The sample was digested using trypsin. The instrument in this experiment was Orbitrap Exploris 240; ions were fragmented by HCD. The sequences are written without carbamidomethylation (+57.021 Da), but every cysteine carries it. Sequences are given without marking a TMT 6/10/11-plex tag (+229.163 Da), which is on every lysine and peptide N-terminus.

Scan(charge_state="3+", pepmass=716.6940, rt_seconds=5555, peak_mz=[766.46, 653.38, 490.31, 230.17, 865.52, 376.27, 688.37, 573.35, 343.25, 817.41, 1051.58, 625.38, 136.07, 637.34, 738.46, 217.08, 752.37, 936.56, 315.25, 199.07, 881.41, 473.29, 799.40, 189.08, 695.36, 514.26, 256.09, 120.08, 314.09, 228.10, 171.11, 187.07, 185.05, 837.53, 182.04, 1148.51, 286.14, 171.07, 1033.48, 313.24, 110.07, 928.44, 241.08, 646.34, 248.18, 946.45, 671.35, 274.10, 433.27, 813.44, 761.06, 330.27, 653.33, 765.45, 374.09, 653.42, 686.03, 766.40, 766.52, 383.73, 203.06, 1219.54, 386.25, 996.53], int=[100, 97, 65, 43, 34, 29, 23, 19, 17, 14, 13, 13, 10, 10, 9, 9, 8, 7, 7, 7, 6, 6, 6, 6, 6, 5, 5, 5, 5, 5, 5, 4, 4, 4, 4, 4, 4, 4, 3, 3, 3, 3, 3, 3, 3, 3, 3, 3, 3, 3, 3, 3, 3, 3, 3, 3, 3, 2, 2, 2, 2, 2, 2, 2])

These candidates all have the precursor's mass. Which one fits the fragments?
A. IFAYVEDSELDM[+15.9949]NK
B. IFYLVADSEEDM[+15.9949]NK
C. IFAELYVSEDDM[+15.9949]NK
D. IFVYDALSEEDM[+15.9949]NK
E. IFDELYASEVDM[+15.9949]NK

Candidate B, IFYLVADSEEDM[+15.9949]NK. Series b and y, matched ions: 5 for A, 10 for B, 5 for C, 6 for D and 5 for E.

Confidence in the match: very high, 99%
Fragment ions: 766.46 b4, 653.38 b3, 490.31 b2, 230.17 whole tag, 865.52 b5, 376.27 y1, 688.37 y4-CH4SO, 573.35 y3-CH4SO, 343.25 b1, 817.41 y5-CH4SO, 1051.58 b7, 625.38 a3, 136.07 immonium Y, 637.34 y3, 738.46 a4, 217.08 int(SE), 752.37 y4, 936.56 b6, 315.25 a1, 199.07 int(SE-H2O), 881.41 y5, 473.29 y2-NH3, 189.08 int(SE-CO), 695.36 prec-CH4SO^3, 256.09 int(ADS-H2O), 120.08 immonium F, 171.11 int(VA), 187.07 int(AD), 185.05 int(DS-H2O), 837.53 a5, 1148.51 y8-CH4SO, 286.14 int(VAD), 1033.48 y7-CH4SO, 946.45 y6-CH4SO, 274.10 int(ADS), 203.06 int(DS), 1219.54 y9-CH4SO